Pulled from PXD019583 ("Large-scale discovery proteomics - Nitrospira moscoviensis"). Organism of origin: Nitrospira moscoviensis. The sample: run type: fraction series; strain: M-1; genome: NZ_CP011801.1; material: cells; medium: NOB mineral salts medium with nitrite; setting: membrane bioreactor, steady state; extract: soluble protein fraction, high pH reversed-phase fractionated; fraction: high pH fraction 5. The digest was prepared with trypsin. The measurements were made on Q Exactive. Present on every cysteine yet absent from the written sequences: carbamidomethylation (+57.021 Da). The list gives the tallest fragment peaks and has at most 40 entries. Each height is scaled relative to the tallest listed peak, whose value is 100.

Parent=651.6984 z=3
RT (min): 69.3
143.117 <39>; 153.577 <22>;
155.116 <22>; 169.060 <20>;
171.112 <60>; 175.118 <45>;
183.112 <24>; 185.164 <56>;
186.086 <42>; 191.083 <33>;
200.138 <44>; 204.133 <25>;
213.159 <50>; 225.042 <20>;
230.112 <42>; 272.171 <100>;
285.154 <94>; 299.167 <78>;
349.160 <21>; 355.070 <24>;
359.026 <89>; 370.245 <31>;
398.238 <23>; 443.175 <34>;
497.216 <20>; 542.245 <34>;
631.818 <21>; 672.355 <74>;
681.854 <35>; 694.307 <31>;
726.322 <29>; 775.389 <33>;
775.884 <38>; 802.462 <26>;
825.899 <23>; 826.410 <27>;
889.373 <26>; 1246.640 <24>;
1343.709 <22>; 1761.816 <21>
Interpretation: LGQVLVPTEDVIEIKDGK (90%)
Chemical formula: C87H149N21O29
Calculated mass: 1952.0830 Da
Precursor mass error: -4.9 ppm
Matched intensity: 37%
Protein's organism: Nitrospira moscoviensis
Measured neutral mass: 1952.073 Da
Order not fixed by the main ion series: L1-G2, L5-V6, T8-V11, I12-D16, G17-K18
Interpreted peaks: 143.117 -> a2, 171.112 -> b2, 204.133 -> y2, 285.154 -> internal GQV, 299.167 -> b3, 370.245 -> a4, 398.238 -> b4, 443.175 -> internal PTED, 542.245 -> internal PTEDV, 672.355 -> y12 2+, 802.462 -> y7, 1246.640 -> y11, 1343.709 -> y12